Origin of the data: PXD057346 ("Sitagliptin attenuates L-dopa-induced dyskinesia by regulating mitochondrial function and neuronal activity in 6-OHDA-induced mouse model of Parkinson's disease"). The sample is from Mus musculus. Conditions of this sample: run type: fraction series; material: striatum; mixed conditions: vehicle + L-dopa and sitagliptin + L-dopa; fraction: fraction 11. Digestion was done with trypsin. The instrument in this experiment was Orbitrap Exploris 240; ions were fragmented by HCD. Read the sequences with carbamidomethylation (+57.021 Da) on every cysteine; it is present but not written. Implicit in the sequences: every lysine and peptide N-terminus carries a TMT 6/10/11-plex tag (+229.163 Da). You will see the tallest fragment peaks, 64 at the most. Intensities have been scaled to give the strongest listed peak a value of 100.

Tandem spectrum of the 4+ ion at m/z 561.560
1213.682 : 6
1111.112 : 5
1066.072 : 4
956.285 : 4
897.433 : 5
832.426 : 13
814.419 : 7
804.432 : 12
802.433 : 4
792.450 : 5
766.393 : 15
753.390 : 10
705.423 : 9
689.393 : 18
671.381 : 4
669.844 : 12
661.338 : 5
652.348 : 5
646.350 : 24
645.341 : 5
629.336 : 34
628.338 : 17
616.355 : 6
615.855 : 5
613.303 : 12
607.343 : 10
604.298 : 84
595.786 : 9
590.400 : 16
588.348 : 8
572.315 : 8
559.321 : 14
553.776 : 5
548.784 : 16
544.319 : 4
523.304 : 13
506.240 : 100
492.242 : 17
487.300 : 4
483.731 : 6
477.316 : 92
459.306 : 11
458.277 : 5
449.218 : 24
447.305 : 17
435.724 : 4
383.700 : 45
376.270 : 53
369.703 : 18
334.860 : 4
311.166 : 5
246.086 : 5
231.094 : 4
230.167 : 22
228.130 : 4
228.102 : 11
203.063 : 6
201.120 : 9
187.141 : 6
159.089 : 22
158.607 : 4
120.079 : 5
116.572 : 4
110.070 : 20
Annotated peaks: [(110.070, "immonium H"), (201.120, "internal LS"), (203.063, "internal SD"), (228.130, "internal NI"), (230.167, "tag ion"), (246.086, "internal MN"), (376.270, "y1"), (383.700, "b6++"), (449.218, "b7++"), (459.306, "y2-H2O"), (477.316, "y2"), (506.240, "b8++"), (544.319, "a4"), (553.776, "b9-H2O++"), (572.315, "b4"), (590.400, "y3"), (604.298, "b10-H2O++"), (613.303, "b10++"), (629.336, "b5"), (661.338, "b11-NH3++"), (669.844, "b11++"), (705.423, "y4"), (766.393, "b6"), (792.450, "y5"), (897.433, "b7")]
Shortlist:
1. N(deam)GGLGHMNITLLSDITK | 0.95
Mods: deamidation on N1
Molecular formula: C92[13C]8H169N23[15N]2O30S
Calculated monoisotopic mass: 2242.2397 Da
Matched intensity: 63%
Bonds covered: 12 of 16
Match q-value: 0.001
Order taken from the database: N1-L4, I9-T10